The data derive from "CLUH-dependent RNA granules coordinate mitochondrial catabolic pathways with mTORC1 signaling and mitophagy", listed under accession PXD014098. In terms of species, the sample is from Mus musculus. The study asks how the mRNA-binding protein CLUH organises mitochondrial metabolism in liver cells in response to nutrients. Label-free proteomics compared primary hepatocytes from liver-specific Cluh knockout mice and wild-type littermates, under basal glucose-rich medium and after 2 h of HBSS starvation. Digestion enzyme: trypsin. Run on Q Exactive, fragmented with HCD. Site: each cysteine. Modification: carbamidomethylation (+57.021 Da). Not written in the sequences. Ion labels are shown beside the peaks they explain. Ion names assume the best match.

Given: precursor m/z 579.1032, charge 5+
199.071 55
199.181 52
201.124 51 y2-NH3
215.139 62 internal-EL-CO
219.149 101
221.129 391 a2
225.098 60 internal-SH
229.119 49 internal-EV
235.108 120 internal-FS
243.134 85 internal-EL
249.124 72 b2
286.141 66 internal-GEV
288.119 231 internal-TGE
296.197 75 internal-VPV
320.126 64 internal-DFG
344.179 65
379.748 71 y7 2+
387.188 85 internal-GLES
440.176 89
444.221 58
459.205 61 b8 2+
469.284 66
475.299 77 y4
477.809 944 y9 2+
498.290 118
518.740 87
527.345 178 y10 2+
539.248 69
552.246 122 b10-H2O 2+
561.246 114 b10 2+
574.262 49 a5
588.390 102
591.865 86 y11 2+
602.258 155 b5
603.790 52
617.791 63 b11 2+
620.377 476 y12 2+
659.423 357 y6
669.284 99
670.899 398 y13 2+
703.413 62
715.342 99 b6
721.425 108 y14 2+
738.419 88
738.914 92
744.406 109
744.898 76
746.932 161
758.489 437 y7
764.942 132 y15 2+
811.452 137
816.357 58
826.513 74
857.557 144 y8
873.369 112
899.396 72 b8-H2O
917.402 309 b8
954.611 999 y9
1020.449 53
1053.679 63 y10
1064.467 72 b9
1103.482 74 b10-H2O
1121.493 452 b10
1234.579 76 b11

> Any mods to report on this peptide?
None.

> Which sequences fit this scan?
TFSHELSDFGLESTTGEVPVVAIRTAK
Est. probability: 0.99

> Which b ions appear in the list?
b2, b5, b6, b8, b9, b10 and b11.

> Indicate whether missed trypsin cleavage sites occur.
Yes; the enzyme missed 1, after R24.

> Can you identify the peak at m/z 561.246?
Ion: b10 2+. m/z: 561.246. Corresponds to the first 10 residues (TFSHELSDFG), charge 2+.